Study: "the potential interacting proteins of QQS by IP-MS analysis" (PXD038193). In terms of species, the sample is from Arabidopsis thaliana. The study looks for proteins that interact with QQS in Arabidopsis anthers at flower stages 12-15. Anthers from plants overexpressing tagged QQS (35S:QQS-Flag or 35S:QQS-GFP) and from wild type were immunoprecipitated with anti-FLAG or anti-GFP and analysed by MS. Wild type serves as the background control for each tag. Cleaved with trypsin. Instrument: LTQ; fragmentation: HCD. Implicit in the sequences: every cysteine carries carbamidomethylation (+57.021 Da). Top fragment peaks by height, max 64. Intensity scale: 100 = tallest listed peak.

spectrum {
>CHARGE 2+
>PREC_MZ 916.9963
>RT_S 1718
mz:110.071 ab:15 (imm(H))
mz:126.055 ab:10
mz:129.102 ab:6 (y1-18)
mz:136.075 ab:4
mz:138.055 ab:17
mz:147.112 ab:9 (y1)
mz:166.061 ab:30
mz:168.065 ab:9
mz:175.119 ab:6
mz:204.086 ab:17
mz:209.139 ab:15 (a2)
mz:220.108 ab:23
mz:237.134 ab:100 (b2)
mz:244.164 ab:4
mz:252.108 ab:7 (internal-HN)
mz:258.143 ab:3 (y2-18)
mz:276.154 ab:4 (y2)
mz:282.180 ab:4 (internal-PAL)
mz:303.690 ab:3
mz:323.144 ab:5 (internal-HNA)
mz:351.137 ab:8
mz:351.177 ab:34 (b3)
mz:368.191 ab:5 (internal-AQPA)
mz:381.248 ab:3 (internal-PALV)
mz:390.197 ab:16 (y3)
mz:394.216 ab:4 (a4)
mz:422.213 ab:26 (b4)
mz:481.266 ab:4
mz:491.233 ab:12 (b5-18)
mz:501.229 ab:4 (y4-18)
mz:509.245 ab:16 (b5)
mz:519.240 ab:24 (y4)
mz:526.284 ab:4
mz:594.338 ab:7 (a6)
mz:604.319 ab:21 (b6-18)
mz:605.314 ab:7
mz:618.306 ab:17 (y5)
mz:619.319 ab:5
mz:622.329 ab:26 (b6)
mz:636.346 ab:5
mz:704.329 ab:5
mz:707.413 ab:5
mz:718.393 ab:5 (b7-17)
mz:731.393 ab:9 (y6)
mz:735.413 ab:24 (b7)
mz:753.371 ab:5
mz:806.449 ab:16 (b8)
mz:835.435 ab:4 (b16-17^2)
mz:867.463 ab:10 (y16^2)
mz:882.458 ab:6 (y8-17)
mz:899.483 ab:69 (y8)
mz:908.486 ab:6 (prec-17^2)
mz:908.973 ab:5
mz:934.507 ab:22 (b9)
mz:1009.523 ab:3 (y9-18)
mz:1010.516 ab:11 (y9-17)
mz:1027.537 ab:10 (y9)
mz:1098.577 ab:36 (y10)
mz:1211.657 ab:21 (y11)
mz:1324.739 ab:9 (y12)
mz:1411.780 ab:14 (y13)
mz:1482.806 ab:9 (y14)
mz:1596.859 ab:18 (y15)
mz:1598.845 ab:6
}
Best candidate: VHNASLIAQPALVENEK - high
Modifications: none | Elemental formula: C80H133N23O26 | Share of listed intensity explained: 79% | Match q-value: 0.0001 | Neutral mass: 1831.978 Da